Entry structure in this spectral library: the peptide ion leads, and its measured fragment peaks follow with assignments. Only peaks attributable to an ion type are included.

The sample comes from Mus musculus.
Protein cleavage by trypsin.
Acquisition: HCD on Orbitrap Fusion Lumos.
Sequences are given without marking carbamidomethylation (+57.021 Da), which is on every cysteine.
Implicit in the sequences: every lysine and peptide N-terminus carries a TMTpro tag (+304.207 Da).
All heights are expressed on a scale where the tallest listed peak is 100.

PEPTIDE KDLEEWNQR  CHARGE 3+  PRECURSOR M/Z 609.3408
peak 1089.50 I=36 "y8"
peak 974.47 I=100 "y7"
peak 861.39 I=19 "y6"
peak 762.42 I=20 "b7 2+"
peak 732.34 I=38 "y5"
peak 612.36 I=46 "b5 2+"
peak 603.30 I=52 "y4"
peak 547.84 I=30 "b4 2+"
peak 426.78 I=60 "b2 2+"
peak 400.19 I=16 "y3-NH3"
peak 305.21 I=31 "tag ion"
peak 175.12 I=54 "y1"
peak 159.09 I=19 "W immonium"
Probability correct: 99%

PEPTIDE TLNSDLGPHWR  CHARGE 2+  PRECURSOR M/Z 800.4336
peak 1194.60 I=12 "y10"
peak 1081.52 I=6 "y9"
peak 1005.55 I=13 "b7"
peak 967.48 I=6 "y8"
peak 948.53 I=6 "b6"
peak 880.44 I=5 "y7"
peak 835.45 I=33 "b5"
peak 791.92 I=12 "p-NH3 2+"
peak 765.42 I=100 "y6"
peak 748.39 I=12 "y6-NH3"
peak 652.33 I=10 "y5"
peak 635.31 I=7 "y5-NH3"
peak 633.39 I=5 "b3"
peak 595.31 I=8 "y4"
peak 578.28 I=4 "y4-NH3"
peak 519.34 I=6 "b2"
peak 481.23 I=4 "y3-NH3"
peak 406.26 I=13 "b1"
peak 361.20 I=6 "y2"
peak 344.17 I=5 "y2-NH3"
peak 305.21 I=7 "tag ion"
peak 235.12 I=5 "int. PH"
peak 207.12 I=5 "int. PH-CO"
peak 175.12 I=13 "y1"
peak 110.07 I=4 "H immonium"
Probability correct: 99%